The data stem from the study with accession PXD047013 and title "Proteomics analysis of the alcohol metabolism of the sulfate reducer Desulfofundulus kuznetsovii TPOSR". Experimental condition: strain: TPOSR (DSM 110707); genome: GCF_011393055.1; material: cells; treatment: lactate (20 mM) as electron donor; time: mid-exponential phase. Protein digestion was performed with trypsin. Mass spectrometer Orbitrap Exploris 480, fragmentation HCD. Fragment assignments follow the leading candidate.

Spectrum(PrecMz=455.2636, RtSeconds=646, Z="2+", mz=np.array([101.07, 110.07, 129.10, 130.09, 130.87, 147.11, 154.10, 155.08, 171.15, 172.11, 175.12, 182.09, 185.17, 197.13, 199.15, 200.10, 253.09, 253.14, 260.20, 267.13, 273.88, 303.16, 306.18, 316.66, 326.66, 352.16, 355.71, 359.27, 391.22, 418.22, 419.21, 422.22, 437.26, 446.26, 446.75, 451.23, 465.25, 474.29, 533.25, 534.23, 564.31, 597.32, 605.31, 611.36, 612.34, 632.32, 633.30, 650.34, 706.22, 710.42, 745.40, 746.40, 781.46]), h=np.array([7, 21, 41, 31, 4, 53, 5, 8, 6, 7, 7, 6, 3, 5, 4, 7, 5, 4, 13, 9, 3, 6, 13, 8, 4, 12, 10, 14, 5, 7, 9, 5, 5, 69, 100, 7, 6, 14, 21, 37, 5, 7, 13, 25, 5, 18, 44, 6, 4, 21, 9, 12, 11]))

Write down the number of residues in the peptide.
The peptide is 8 residues long.

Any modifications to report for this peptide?
Negative.

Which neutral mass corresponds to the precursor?
A neutral mass of 908.513 Da follows from (m/z − 1.00728) × 2.

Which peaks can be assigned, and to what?
446.75: prec-NH3++
446.26: prec-H2O++
147.11: y1
633.30: b6-NH3
129.10: y1-H2O
534.23: b5-NH3
130.09: y1-NH3
611.36: y5
110.07: H immonium
533.25: b5-H2O
710.42: y6
632.32: b6-H2O
474.29: y4
359.27: y3
306.18: y5++
260.20: y2
352.16: VHD internal
781.46: y7
355.71: y6++
745.40: b7-H2O
267.13: b5-H2O++
419.21: b4-NH3
316.66: b6-H2O++
101.07: a1
200.10: b2
451.23: VHDV internal
172.11: a2
418.22: b4-H2O
182.09: b2-H2O
465.25: HDVL internal
253.09: HD internal

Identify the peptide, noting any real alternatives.
QAVHDVLK [confident]

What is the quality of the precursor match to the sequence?
We calculate m/z 455.2613, so the error is +5.1 ppm.

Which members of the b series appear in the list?
b2.

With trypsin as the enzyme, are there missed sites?
Missed cleavages: none.

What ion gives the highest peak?
The ion at m/z 446.75 is prec-NH3++, corresponding to the whole peptide after loss of ammonia.